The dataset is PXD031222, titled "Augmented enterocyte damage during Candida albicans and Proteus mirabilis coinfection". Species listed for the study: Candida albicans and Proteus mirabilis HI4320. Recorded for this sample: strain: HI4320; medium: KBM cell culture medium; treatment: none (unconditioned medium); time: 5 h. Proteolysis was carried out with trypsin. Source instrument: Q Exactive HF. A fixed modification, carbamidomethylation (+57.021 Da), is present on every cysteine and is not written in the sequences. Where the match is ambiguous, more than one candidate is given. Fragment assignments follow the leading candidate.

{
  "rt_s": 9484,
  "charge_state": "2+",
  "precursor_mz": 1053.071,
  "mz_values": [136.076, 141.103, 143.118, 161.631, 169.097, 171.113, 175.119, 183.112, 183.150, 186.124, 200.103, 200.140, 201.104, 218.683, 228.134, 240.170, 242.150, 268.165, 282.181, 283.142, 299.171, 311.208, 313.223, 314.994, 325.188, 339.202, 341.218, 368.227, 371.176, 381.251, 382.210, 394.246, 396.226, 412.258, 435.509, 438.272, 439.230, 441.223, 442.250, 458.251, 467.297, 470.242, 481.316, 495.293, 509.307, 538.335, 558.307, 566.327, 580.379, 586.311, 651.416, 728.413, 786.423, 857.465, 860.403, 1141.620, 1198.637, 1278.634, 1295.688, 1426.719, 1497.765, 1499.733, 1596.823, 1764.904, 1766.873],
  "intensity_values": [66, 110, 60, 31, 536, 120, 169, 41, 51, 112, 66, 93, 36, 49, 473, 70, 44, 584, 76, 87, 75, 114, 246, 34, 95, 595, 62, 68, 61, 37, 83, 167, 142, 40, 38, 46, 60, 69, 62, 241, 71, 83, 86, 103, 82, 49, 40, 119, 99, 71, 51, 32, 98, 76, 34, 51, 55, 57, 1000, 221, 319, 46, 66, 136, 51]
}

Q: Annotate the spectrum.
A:
  141.103 PA-CO internal
  143.118 a2
  169.097 PA internal
  171.113 b2
  175.119 y1
  200.140 a3
  228.134 b3
  242.150 IQ internal
  268.165 GLP internal
  282.181 LPA internal
  299.171 NLA internal
  313.223 a4
  325.188 GGLP internal
  339.202 IQP internal
  341.218 b4
  381.251 LPAV internal
  438.272 b5
  439.230 PGGNL internal
  441.223 y3-NH3
  458.251 y3
  470.242 PAVAM internal
  481.316 a6
  509.307 b6
  586.311 y4
  786.423 y6
  857.465 y7
  1141.620 y10
  1198.637 y11
  1295.688 y12
  1426.719 y13
  1497.765 y14
  1596.823 y15
  1764.904 y17

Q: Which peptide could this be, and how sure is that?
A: IGGLPAVAMPGGNLASIQPWR
How sure: 99%

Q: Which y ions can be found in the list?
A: y1, y3, y4, y6, y7, y10, y11, y12, y13, y14, y15 and y17.